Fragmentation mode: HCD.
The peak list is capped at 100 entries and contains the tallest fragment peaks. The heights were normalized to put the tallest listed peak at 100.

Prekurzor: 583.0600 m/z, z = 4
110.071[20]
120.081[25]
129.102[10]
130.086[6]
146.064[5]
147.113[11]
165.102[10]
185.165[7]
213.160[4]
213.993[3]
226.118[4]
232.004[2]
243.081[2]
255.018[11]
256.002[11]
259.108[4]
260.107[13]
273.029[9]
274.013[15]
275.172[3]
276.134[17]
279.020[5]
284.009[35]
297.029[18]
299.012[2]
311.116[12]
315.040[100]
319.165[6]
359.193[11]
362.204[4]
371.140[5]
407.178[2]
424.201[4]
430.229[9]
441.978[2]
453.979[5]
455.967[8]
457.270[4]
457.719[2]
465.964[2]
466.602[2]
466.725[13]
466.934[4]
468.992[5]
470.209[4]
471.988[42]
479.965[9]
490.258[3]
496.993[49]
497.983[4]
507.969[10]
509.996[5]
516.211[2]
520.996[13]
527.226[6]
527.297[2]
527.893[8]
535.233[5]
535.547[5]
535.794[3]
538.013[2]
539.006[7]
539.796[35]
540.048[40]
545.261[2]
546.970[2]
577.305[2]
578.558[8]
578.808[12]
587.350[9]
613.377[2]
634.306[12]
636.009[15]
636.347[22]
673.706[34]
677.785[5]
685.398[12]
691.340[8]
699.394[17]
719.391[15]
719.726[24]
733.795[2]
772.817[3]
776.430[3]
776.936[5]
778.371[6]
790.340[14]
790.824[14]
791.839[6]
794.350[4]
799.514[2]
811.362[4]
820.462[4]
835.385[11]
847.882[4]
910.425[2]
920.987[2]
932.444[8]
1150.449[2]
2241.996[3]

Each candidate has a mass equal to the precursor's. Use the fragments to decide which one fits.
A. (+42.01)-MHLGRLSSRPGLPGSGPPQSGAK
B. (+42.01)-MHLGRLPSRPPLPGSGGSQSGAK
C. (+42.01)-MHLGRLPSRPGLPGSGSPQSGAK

Candidate B, (+42.01)-MHLGRLPSRPPLPGSGGSQSGAK.

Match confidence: 0.99
Peaks accounted for: [(110.07, "immonium H"), (129.10, "y1-H2O"), (130.09, "y1-NH3"), (146.06, "a1"), (147.11, "y1"), (275.17, "y3"), (311.12, "b2"), (319.17, "b5++"), (362.20, "y4"), (424.20, "b3"), (457.72, "y11-H2O++"), (466.60, "b12+++"), (466.73, "y11++"), (490.26, "y5"), (539.80, "y22++++"), (540.05, "y22++++ iso1"), (546.97, "b15+++"), (578.56, "p-H2O++++"), (578.81, "p-NH3++++"), (634.31, "y7"), (636.01, "y20+++"), (636.35, "y20+++ iso1"), (673.71, "y21+++"), (691.34, "y8"), (699.39, "b12++"), (719.39, "y22+++"), (719.73, "y22+++ iso1"), (776.43, "b14++"), (776.94, "b14++ iso1"), (778.37, "y9"), (835.39, "y10"), (932.44, "y11")]